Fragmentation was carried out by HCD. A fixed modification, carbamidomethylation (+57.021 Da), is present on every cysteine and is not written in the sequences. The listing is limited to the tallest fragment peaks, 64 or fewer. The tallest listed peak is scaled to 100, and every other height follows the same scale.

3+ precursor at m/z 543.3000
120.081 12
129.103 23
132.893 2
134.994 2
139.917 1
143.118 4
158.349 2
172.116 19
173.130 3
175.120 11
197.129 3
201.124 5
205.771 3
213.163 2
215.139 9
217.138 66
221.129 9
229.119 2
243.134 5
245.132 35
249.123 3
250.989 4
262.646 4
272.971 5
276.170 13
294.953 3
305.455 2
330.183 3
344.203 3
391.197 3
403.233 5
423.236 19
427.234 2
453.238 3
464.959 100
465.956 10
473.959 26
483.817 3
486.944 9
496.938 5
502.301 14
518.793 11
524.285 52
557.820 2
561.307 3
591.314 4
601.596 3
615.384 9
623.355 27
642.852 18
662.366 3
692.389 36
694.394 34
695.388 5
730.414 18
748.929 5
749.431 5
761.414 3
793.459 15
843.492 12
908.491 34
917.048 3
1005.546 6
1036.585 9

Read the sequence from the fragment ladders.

The precursor is at m/z 543.3000, its charge is 3+, and its neutral mass is 1626.878 Da.

y ladder, starting at 19.018 for water plus a proton, read from the C-terminus:
y1 175.120: +156.102 = R
y2 276.170: +101.050 = T
y3 423.236: +147.066 = F
y4 524.285: +101.049 = T
y5 623.355: +99.070 = V
y6 694.394: +71.039 = A
y7 793.459: +99.065 = V
y8 908.491: +115.032 = D
y9 1036.585: +128.094 = K
Spacing between the final y ion and MH+: 591.30 = an unresolved gap

b ions, from the N-terminus, starting at a proton (1.007):
b2 245.132: +244.125 = perhaps F + P, or L/I + M (order unknown)
b3 344.203: +99.071 = V
b ion 1005.546: +661.343 = an unresolved gap

From b 344.203, y 1036.585 and the neutral mass: 248.10 = perhaps F + T (order unknown)

That gives {244.125}V{248.10}KDVAVTFTR; these steps do not settle the rest.

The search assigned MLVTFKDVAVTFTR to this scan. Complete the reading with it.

244.125 = ML (calculated 244.125)
248.10 = TF (calculated 248.116)
The whole peptide comes to 1626.880 Da, against 1626.878 measured.

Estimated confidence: 90%
Ions assigned:
ion	m/z
y1	175.120
y2	276.170
y3	423.236
y4	524.285
y4^2+	262.646
y5	623.355
y6	694.394
y7	793.459
y8	908.491
y9	1036.585
y9^2+	518.793
y11^2+	642.852
y12^2+	692.389
y13^2+	748.929
b2	245.132
b3	344.203
b9	1005.546
b4-18	427.234
a2	217.138
internal VT-28	173.130
internal VT	201.124
internal LV	213.163
internal TF-28	221.129
internal TF	249.123
internal FKD	391.197
immonium F	120.081
y13^2+ isotope	749.431